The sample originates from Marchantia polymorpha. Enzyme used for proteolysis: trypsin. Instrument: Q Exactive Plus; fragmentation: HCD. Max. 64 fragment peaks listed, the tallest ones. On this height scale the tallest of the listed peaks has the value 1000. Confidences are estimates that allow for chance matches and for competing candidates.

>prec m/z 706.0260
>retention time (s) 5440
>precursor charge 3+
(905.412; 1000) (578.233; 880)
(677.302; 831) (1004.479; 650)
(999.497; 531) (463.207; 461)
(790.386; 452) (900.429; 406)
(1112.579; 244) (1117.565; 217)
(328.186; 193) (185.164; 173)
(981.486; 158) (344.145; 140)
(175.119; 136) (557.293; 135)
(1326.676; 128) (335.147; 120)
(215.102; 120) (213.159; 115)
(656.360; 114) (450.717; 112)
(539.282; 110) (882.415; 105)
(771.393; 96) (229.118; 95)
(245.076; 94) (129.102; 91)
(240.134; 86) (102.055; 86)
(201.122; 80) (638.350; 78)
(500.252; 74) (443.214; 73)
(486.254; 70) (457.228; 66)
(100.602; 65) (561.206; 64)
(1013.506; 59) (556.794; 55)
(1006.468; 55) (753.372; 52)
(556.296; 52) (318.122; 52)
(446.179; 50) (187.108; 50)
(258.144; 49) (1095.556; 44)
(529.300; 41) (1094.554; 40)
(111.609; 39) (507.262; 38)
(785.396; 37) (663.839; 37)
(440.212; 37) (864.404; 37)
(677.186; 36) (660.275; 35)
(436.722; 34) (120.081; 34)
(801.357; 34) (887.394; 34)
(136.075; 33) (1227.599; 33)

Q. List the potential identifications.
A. EKEAVVDEVIVDLVDQC(cam)R, probability 99%

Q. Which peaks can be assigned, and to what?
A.
175.12	y1
335.15	y2
463.21	y3
578.23	y4
677.30	y5
790.39	y6
905.41	y7
1004.48	y8
1117.57	y9
258.14	b2
557.29	b5
656.36	b6
771.39	b7
900.43	b8
450.72	b8(2+)
999.50	b9
500.25	b9(2+)
1112.58	b10
556.79	b10(2+)
1326.68	b12
663.84	b12(2+)
318.12	y2-NH3
446.18	y3-NH3
561.21	y4-NH3
660.28	y5-NH3
887.39	y7-H2O
240.13	b2-H2O
440.21	b4-H2O
539.28	b5-H2O
638.35	b6-H2O
753.37	b7-H2O
882.42	b8-H2O
981.49	b9-H2O
1095.56	b10-NH3
102.06	a1
529.30	a5
185.16	int(VI-CO)
187.11	int(VD-CO)
201.12	int(EV-CO)
213.16	int(VI)
215.10	int(VD)
229.12	int(EV)
245.08	int(DE)
328.19	int(IVD)
344.15	int(VDE)
443.21	int(VVDE)
457.23	int(DEVI)

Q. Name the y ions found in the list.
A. y1, y2, y3, y4, y5, y6, y7, y8 and y9.

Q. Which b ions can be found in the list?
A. b2, b5, b6, b7, b8, b9, b10 and b12.

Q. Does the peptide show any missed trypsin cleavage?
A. The sequence shows 1: after K2.

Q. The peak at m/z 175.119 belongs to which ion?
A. m/z 175.119 = y1; the last residue (R), charge 1+.